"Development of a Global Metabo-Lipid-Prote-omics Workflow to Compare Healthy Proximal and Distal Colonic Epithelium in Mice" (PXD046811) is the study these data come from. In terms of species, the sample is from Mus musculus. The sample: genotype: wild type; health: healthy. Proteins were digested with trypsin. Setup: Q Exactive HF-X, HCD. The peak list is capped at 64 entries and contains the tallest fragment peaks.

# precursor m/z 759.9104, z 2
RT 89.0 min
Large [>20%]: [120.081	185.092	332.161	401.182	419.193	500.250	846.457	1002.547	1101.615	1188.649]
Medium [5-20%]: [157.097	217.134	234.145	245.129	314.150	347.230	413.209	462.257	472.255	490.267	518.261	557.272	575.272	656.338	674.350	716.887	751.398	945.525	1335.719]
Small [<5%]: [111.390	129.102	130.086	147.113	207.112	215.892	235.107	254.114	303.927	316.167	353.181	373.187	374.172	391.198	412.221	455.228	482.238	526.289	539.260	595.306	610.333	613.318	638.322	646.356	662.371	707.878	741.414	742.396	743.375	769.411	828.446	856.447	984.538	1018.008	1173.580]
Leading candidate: KSDIPDSALGIFQK
Probability: 50%
Next best: something unlisted (50%)
Measured neutral mass: 1517.806 Da
Marked peaks: {"120.081": "imm F", "129.102": "y1-H2O", "130.086": "y1-NH3", "147.113": "y1", "638.322": "b6-H2O", "656.338": "b6", "751.398": "precursor-NH3^2", "846.457": "y8-NH3", "1188.649": "y11"}
Probably mixed in: SPFSVGVSPSLDLSK, charge 2, m/z 760.40; its peaks: b2 185.092, y2 234.145, b3 332.161, y3 347.230, b4 419.193, y4 462.257, b5 518.261, y6 662.371, b7 674.350, y9 945.525, y10 1002.547, y11 1101.615, b12 1173.580, y13 1335.719